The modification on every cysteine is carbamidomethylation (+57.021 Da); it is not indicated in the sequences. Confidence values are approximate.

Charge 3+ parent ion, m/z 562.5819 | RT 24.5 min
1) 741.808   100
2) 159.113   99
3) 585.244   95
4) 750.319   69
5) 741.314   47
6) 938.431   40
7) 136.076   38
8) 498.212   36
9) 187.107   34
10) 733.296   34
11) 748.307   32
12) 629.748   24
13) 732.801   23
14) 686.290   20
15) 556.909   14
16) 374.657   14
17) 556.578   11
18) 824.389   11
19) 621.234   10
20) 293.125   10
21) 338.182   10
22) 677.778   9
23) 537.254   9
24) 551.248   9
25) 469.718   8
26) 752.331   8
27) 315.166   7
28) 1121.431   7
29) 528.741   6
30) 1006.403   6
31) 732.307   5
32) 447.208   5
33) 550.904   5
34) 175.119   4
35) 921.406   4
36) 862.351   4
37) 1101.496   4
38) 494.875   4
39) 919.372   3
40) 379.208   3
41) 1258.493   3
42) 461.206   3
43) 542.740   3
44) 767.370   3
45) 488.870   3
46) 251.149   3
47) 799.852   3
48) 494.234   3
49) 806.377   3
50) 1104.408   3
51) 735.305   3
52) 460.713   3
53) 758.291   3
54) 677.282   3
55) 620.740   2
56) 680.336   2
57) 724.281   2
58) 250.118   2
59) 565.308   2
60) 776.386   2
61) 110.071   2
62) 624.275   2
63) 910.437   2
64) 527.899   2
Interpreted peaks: {"y1 +R": 175.119, "y2 +Y": 338.182, "y3 +C": 498.212, "y4 +S": 585.244, "y4++": 293.125, "y5 +Y": 748.307, "y5++": 374.657, "y6 +N": 862.351, "y7 +G": 919.372, "y8 +S": 1006.403, "y9 +D": 1121.431, "y10 +H": 1258.493, "y10++": 629.748, "y11++ +L": 686.290, "y12++ +Q": 750.319, "y13++ +V": 799.852, "b2 +SV": 187.107, "b3 +Q": 315.166, "b5 +LH": 565.308, "b6 +D": 680.336, "b7 +S": 767.370, "b8 +G": 824.389, "b9 +N": 938.431, "b9++": 469.718, "b10 +Y": 1101.496, "b10++": 551.248, "y9-NH3": 1104.408, "y10-H2O++": 620.740, "y10-NH3++": 621.234, "y11-H2O++": 677.282, "y11-NH3++": 677.778, "y12-H2O++": 741.314, "y12-NH3++": 741.808, "b8-H2O": 806.377, "b9-NH3": 921.406, "b9-H2O++": 460.713, "b9-NH3++": 461.206, "b10-NH3++": 542.740, "a2": 159.113, "a9": 910.437, "precursor-H2O+++": 556.578, "precursor-NH3+++": 556.909, "int. LH": 251.149, "int. QLH": 379.208, "int. QLHD": 494.234, "H immonium": 110.071, "Y immonium": 136.076}
Sequence: SVQLHDSGNYSCYR (very strong)
Theoretical neutral mass: 1684.7264 Da | Precursor error: -1.5 ppm | Intensity explained: 87% | Backbone bonds with an ion: 13 of 13 | Observed mass: 1684.724 Da

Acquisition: Experimental condition: run type: standard. Fragmentation type: HCD. Origin: chemical peptide synthesis.